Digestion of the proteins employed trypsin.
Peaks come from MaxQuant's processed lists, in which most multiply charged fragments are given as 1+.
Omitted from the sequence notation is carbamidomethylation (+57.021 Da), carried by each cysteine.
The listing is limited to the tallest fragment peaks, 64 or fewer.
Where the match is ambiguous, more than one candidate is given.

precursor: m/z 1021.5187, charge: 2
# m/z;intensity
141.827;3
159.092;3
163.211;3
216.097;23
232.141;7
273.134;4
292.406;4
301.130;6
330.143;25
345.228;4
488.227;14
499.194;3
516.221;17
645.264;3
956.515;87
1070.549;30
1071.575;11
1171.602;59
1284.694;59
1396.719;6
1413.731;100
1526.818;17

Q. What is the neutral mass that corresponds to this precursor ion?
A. 2041.023 Da, from (m/z − 1.00728) × 2.

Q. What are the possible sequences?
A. TNNWIELTNPATNEVIGR - 99%

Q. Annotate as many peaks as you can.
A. {"W immonium": 159.092, "b2": 216.097, "y2": 232.141, "internal NW-CO": 273.134, "internal NW": 301.130, "b3": 330.143, "y3": 345.228, "a4": 488.227, "b4-NH3": 499.194, "b4": 516.221, "y9": 956.515, "y10": 1070.549, "y11": 1171.602, "y12": 1284.694, "y13-NH3": 1396.719, "y13": 1413.731, "y14": 1526.818}

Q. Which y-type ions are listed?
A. y2, y3, y9, y10, y11, y12, y13 and y14.

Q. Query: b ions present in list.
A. b2, b3 and b4.

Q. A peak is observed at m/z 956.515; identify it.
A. m/z 956.515 represents y9, namely the last 9 residues (PATNEVIGR), charge 1+.

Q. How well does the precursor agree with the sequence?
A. The m/z calculates to 1021.5187, so the error is 0.0 ppm.